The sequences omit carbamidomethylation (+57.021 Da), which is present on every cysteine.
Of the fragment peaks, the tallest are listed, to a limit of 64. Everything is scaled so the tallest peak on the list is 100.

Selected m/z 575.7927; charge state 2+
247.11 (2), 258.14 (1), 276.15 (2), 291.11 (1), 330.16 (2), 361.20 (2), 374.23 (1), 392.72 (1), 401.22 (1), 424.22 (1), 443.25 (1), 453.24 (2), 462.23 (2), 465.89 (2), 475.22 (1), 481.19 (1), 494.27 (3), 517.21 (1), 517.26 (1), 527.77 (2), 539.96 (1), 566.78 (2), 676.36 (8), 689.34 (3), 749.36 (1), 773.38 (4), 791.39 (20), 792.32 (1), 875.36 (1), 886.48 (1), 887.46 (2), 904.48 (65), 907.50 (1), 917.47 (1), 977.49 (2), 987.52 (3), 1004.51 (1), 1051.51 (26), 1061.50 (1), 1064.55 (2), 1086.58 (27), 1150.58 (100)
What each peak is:
276.15 → y2 +EK
462.23 → y3 +W
676.36 → y4 +K[hydroxyisobutyryl]
791.39 → y5 +D
904.48 → y6 +L
1051.51 → y7 +M[Oxidation]
247.11 → b2 +VM[Oxidation]
475.22 → b4 +LD
689.34 → b5 +K[hydroxyisobutyryl]
258.14 → y2-18
773.38 → y5-18
886.48 → y6-18
887.46 → y6-17
517.26 → y7-18^2+
566.78 → parent-18^2+
1150.58 → parent
401.22 → int K[hydroxyisobutyryl]W
443.25 → int LDK[hydroxyisobutyryl]
Leading candidate: VM[Oxidation]LDK[hydroxyisobutyryl]WEK (prob. 90%)
Mods: oxidation on M2 and hydroxyisobutyrylation on K5 | Chemical formula: C52H83N11O16S | Monoisotopic mass: 1149.5740 Da | Backbone bonds with an ion: 6 of 7 | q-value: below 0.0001 | Observed mass: 1149.571 Da

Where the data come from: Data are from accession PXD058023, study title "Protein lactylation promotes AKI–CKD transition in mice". Sample species: Mus musculus. The sample: material: kidney. For digestion, trypsin was used. The experiment used timsTOF Pro as its mass spectrometer. These are deconvoluted peaks, so an ion of higher charge, the precursor included, can appear at its 1+ m/z.